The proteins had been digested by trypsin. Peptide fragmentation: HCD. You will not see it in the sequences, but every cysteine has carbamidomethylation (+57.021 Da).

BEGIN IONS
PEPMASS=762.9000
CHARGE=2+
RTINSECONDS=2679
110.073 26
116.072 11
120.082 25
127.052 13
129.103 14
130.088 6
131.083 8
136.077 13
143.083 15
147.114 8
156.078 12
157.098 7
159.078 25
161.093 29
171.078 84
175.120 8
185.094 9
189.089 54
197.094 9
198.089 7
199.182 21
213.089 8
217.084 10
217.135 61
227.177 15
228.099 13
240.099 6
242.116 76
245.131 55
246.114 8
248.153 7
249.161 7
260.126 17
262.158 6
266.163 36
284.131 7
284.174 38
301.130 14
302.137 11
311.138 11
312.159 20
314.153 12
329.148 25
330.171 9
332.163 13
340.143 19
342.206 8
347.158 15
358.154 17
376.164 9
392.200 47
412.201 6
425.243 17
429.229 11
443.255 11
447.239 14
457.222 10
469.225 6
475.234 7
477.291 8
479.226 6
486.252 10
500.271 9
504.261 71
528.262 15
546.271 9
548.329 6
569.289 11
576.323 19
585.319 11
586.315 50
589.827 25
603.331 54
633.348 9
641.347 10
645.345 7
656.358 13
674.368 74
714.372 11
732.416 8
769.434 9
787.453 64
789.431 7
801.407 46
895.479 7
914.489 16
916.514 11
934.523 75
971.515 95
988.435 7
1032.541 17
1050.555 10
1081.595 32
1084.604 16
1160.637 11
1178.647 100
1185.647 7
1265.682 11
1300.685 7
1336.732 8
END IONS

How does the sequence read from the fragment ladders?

Precursor m/z = 762.9000, charge = 2+, neutral mass = 1523.785 Da.

y ions: C-terminus first, starting mass water plus a proton (19.018):
y1 147.114: +128.096 = K
y2 284.174: +137.060 = H
y3 447.239: +163.065 = Y
y4 504.261: +57.022 = G
y5 603.331: +99.070 = V
y6 674.368: +71.037 = A
y7 787.453: +113.085 = L/I
y8 934.523: +147.070 = F
y9 1081.595: +147.072 = F
y10 1178.647: +97.052 = P
y11 1265.682: +87.035 = S
From the final y ion to the whole peptide (MH+): 259.11 = possibly C(+57.02) + V, or M + Q (order not shown)

b ladder (N-terminus first), start = proton (1.007):
b2 189.089: +188.082 = possibly G + M, or S + T (order not shown)
b3 260.126: +71.037 = A
b4 347.158: +87.032 = S

The steps fix (188.082 Da)ASPFFLAVGYHK, where a mass stands for residues that they leave open. L = Leu or Ile.

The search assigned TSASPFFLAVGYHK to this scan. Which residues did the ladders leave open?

188.082 = TS (calculated 188.080)
The peptide's calculated mass is 1523.777 Da.

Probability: 0.99
Annotation: 110.073 H immonium, 120.082 F immonium, 129.103 y1-H2O+, 130.088 y1-NH3+, 131.083 internal-SA-CO, 136.077 Y immonium, 147.114 y1+, 157.098 internal-VG, 159.078 internal-SA, 161.093 a2+, 171.078 b2-H2O+, 185.094 internal-SP, 189.089 b2+, 217.135 internal-PF-CO, 242.116 b3-H2O+, 245.131 internal-PF, 260.126 b3+, 266.163 y2-H2O+, 284.174 y2+, 301.130 internal-YH, 314.153 internal-SPF-H2O, 329.148 b4-H2O+, 332.163 internal-SPF, 347.158 b4+, 358.154 internal-GYH, 392.200 internal-PFF, 429.229 y3-H2O+, 447.239 y3+, 457.222 internal-VGYH, 486.252 y4-H2O+, 504.261 y4+, 576.323 internal-PFFLA, 589.827 y10++, 603.331 y5+, 633.348 y11++, 674.368 y6+, 787.453 y7+, 934.523 y8+, 1081.595 y9+, 1178.647 y10+, 1265.682 y11+